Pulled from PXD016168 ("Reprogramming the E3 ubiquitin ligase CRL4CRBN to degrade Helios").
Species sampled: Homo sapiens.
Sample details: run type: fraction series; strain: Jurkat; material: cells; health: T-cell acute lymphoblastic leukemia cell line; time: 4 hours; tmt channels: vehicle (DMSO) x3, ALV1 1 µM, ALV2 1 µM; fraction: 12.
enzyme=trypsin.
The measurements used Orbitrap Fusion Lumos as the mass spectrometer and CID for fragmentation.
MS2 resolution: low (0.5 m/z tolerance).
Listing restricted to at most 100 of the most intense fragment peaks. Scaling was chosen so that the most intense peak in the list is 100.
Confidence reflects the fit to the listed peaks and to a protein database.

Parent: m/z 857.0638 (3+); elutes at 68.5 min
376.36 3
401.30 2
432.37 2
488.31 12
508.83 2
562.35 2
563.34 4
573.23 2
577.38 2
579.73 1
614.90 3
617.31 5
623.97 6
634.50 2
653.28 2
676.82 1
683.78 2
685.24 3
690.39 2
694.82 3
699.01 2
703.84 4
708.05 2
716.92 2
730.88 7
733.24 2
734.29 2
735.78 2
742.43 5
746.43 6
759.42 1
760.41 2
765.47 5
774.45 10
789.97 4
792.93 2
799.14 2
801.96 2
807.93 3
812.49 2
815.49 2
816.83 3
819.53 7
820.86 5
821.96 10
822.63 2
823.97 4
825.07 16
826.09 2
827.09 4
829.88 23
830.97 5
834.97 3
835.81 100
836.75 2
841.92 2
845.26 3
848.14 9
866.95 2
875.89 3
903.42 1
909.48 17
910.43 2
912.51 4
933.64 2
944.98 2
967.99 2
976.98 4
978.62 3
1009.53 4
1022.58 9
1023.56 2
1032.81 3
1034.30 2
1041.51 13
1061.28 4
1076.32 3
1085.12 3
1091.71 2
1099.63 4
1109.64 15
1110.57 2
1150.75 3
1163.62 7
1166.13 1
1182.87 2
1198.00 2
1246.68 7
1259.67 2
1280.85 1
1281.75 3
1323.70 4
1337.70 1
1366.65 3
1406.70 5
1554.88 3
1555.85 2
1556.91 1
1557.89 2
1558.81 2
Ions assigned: 488.31 y4, 617.31 y5, 623.97 y10 2+, 703.84 y11 2+, 730.88 b10 2+, 746.43 y6, 774.45 b11 2+, 819.53 b5, 821.96 b12-H2O 2+, 875.89 y14 2+, 909.48 y7, 910.43 y7 isotope, 912.51 b13 2+, 933.64 b6, 1022.58 y8, 1023.56 y8 isotope, 1041.51 b15 2+, 1085.12 b16 2+, 1109.64 y9, 1110.57 y9 isotope, 1163.62 b8, 1246.68 y10, 1323.70 b9, 1406.70 y11
Best match: [TMT6plex]-SLM[Oxidation]LENTEC[Carbamidomethyl]HSIYEESPER
Confidence: 0.99
Elemental formula: C104[13C]4H170N27[15N]O40S2
Precursor mass error: +0.8 ppm
Matched intensity: 33%
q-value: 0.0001
Protein: WD repeat-containing protein 47 (WDR47, O94967)
Taxon: Homo sapiens
Observed mass: 2568.170 Da
Stretches of unproven order: S1-E5, T7-E8, P17-R19